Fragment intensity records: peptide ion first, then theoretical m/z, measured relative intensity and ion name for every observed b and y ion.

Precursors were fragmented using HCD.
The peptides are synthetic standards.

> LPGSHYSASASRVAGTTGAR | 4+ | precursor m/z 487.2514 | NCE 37
175.119: 0.17 [y1+]
211.144: 0.01 [b2+]
246.156: 0.02 [y2+]
303.178: 0.05 [y3+]
404.225: 0.05 [y4+]
444.754: 0.01 [y9++]
488.270: 0.08 [y10++]
492.257: 0.02 [b5+]
505.273: 0.01 [y5+]
523.789: 0.12 [y11++]
531.269: 0.16 [y16+++]
560.280: 0.04 [y17+++]
562.294: 0.11 [y6+]
567.305: 0.30 [y12++]
579.287: 0.10 [y18+++]
602.823: 0.38 [y13++]
611.638: 0.22 [y19+++]
633.331: 0.14 [y7+]
646.339: 1.00 [y14++]
727.871: 0.91 [y15++]
732.400: 0.12 [y8+]
796.400: 0.11 [y16++]
839.916: 0.05 [y17++]
868.427: 0.13 [y18++]

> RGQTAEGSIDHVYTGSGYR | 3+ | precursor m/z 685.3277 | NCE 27
520.251: 0.27 [y9++]
539.257: 0.09 [y5+]
576.773: 1.00 [b11++]
626.307: 0.55 [b12++]
640.305: 0.27 [y6+]
707.839: 0.18 [b13++]
803.368: 0.91 [y7+]
900.453: 0.09 [b9+]
902.437: 0.27 [y8+]
1015.480: 0.55 [b10+]

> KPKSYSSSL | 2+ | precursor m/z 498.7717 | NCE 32
132.102: 0.77 [y1+]
219.134: 1.00 [y2+]
226.155: 0.31 [b2+]
306.166: 0.08 [y3+]
346.192: 0.03 [b6++]
354.250: 0.06 [b3+]
389.708: 0.04 [b7++]
393.198: 0.07 [y4+]
433.224: 0.14 [b8++]
434.724: 0.03 [y8++]
441.282: 0.05 [b4+]
556.261: 0.03 [y5+]
604.345: 0.13 [b5+]
643.293: 0.02 [y6+]
691.377: 0.36 [b6+]
771.388: 0.15 [y7+]
778.409: 0.68 [b7+]
865.441: 0.64 [b8+]
868.441: 0.71 [y8+]

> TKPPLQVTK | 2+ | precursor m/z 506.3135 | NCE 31
147.113: 0.02 [y1+]
230.150: 0.16 [b2+]
248.160: 0.01 [y2+]
343.216: 0.05 [y6++]
391.742: 0.58 [y7++]
455.790: 0.01 [y8++]
475.287: 0.02 [y4+]
588.372: 0.02 [y5+]
685.424: 0.17 [y6+]
764.466: 0.05 [b7+]
782.477: 1.00 [y7+]

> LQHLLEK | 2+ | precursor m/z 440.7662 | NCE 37
147.113: 0.78 [y1+]
242.150: 0.17 [b2+]
276.155: 0.40 [y2+]
320.195: 0.17 [y5++]
379.209: 1.00 [b3+]
384.224: 0.02 [y6++]
389.239: 0.71 [y3+]
492.293: 0.22 [b4+]
502.324: 0.49 [y4+]
605.377: 0.04 [b5+]
639.382: 0.45 [y5+]
734.420: 0.01 [b6+]
767.441: 0.07 [y6+]

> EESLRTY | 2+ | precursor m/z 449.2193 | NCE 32
182.081: 0.14 [y1+]
259.092: 0.04 [b2+]
283.129: 0.09 [y2+]
320.177: 0.02 [y5++]
439.230: 0.54 [y3+]
552.314: 0.24 [y4+]
639.346: 1.00 [y5+]
768.389: 0.08 [y6+]

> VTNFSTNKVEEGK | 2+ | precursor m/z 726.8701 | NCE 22
147.113: 0.15 [y1+]
201.123: 0.15 [b2+]
204.134: 0.62 [y2+]
315.166: 0.23 [b3+]
333.177: 0.23 [y3+]
462.219: 0.23 [y4+]
569.791: 0.15 [y10++]
626.812: 1.00 [y11++]
677.336: 0.69 [y12++]
803.426: 0.15 [y7+]
904.473: 0.15 [y8+]
991.505: 0.62 [y9+]
1120.563: 0.23 [b10+]
1138.574: 0.23 [y10+]
1249.606: 0.62 [b11+]
1252.617: 0.15 [y11+]

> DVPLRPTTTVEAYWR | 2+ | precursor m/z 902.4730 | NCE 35
175.119: 0.16 [y1+]
215.103: 0.03 [b2+]
312.155: 0.03 [b3+]
361.198: 0.03 [y2+]
524.262: 0.02 [y3+]
581.341: 0.07 [b5+]
595.299: 0.14 [y4+]
605.327: 0.01 [b11++]
612.306: 0.02 [y10++]
690.357: 0.03 [y11++]
724.341: 0.01 [y5+]
795.425: 0.21 [y13++]
844.960: 1.00 [y14++]
924.457: 0.03 [y7+]
981.536: 0.02 [b9+]
1025.505: 0.03 [y8+]
1080.605: 0.01 [b10+]
1126.553: 0.03 [y9+]
1209.647: 0.08 [b11+]
1223.605: 0.38 [y10+]
1280.684: 0.05 [b12+]
1443.748: 0.05 [b13+]
1629.827: 0.02 [b14+]

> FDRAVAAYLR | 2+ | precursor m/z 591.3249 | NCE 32
175.119: 0.77 [y1+]
263.103: 0.01 [b2+]
288.203: 0.05 [y2+]
330.677: 0.06 [b6++]
366.195: 0.08 [b7++]
419.204: 0.90 [b3+]
447.727: 0.02 [b8++]
451.266: 0.05 [y3+]
490.241: 0.07 [b4+]
522.303: 0.05 [y4+]
589.309: 0.13 [b5+]
593.341: 0.16 [y5+]
660.346: 0.22 [b6+]
692.409: 0.14 [y6+]
731.383: 0.62 [b7+]
763.446: 1.00 [y7+]
894.447: 0.62 [b8+]
1007.531: 0.36 [b9+]

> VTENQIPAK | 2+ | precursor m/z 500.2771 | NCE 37
147.113: 0.14 [y1+]
201.123: 0.12 [b2+]
218.150: 0.11 [y2+]
315.203: 1.00 [y3+]
428.287: 0.10 [y4+]
444.209: 0.01 [b4+]
556.345: 0.02 [y5+]
572.267: 0.01 [b5+]
670.388: 0.13 [y6+]
782.404: 0.02 [b7+]
799.431: 0.11 [y7+]
900.479: 0.10 [y8+]

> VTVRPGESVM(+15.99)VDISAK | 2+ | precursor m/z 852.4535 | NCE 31
147.113: 0.52 [y1+]
201.123: 0.21 [b2+]
218.150: 0.58 [y2+]
300.192: 0.02 [b3+]
305.182: 1.00 [y3+]
418.266: 0.77 [y4+]
456.293: 0.37 [b4+]
463.259: 0.07 [b9++]
533.293: 0.23 [y5+]
536.776: 0.38 [b10++]
586.311: 0.06 [b11++]
610.367: 0.01 [b6+]
624.811: 0.04 [y12++]
632.361: 0.10 [y6+]
643.824: 0.23 [b12++]
702.861: 0.07 [y13++]
739.410: 0.25 [b7+]
743.882: 0.07 [b14++]
752.395: 0.02 [y14++]
779.397: 0.05 [y7+]
826.442: 0.17 [b8+]
925.510: 0.38 [b9+]
965.497: 0.04 [y9+]
1072.546: 0.20 [b10+]
1171.614: 0.12 [b11+]
1248.614: 0.14 [y12+]
1286.641: 0.69 [b12+]
1399.725: 0.20 [b13+]
1404.715: 0.04 [y13+]
1486.757: 0.14 [b14+]
1557.794: 0.11 [b15+]

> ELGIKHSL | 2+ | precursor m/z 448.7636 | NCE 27
132.102: 0.09 [y1+]
219.134: 0.43 [y2+]
243.134: 0.22 [b2+]
299.190: 0.03 [y5++]
300.155: 0.08 [b3+]
327.700: 0.36 [y6++]
339.700: 0.07 [b6++]
356.193: 0.33 [y3+]
383.216: 0.60 [b7++]
384.242: 0.42 [y7++]
413.239: 0.03 [b4+]
484.288: 0.39 [y4+]
597.372: 0.07 [y5+]
654.393: 1.00 [y6+]
678.393: 0.06 [b6+]
765.425: 0.16 [b7+]
767.477: 0.04 [y7+]